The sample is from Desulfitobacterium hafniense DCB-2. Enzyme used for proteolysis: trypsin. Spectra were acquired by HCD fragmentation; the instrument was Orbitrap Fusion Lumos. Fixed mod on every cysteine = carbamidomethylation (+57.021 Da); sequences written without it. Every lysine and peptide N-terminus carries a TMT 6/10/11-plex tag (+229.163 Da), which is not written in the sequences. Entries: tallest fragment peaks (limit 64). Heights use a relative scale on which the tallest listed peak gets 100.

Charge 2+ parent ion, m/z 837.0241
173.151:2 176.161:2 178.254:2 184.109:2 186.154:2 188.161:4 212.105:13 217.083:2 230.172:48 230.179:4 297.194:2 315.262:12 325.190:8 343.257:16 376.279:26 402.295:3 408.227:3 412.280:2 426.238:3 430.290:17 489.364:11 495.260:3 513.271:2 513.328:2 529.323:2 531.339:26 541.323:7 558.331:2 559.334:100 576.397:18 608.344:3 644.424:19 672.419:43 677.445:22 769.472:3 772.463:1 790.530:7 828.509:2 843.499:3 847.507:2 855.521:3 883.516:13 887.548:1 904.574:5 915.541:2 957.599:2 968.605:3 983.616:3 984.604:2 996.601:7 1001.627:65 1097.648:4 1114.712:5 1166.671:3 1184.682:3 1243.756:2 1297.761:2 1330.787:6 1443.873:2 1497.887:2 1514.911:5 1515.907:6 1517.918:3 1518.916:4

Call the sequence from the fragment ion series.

Precursor at m/z 837.0241 and 2+, hence neutral mass 1672.034 Da.

y series (read from the C-terminus; start 19.018, water plus a proton):
y1 376.279: +357.261 = K(+229.16)
y2 489.364: +113.085 = L/I
y3 576.397: +87.033 = S
y4 677.445: +101.048 = T
y5 790.530: +113.085 = L/I
y6 904.574: +114.044 = N
y7 1001.627: +97.053 = P
y8 1114.712: +113.085 = L/I
y9 1243.756: +129.044 = E
y10 1330.787: +87.031 = S
Interval from the last y ion to the full peptide (MH+): 342.25 = L/I with the terminal +229.16

b series from the N-terminal end, starting value H+ (1.007):
b1 343.257: +342.250 = L/I with the terminal +229.16
b2 430.290: +87.033 = S
b3 559.334: +129.044 = E
b4 672.419: +113.085 = L/I
b5 769.472: +97.053 = P
b6 883.516: +114.044 = N
b7 996.601: +113.085 = L/I
b8 1097.648: +101.047 = T
b9 1184.682: +87.034 = S
b10 1297.761: +113.079 = L/I
Last b ion to MH+ minus water: 357.27 = K(+229.16)

Answer: the peptide is LSEIPNITSIK, with calculated mass 1672.018 Da. Telling L from I takes more than these masses.

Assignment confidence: 0.99
Identified fragments:
559.334: b3
1001.627: y7
230.172: intact tag
672.419: b4
376.279: y1
531.339: a3
677.445: y4
644.424: a4
576.397: y3
430.290: b2
343.257: b1
212.105: int(PN)
883.516: b6
315.262: a1
489.364: y2
325.190: int(IPN)
541.323: b3-H2O
790.530: y5
996.601: b7
1330.787: y10
1114.712: y8
904.574: y6
1097.648: b8
983.616: y7-H2O
855.521: a6
968.605: a7
402.295: a2
426.238: int(PNIT)
1166.671: b9-H2O
1184.682: b9
769.472: b5
513.271: int(PNITS)
1297.761: b10
1243.756: y9
984.604: y7-NH3
828.509: p-NH3 2+
217.083: int(SE)
184.109: int(PN-CO)
412.280: b2-H2O
887.548: y6-NH3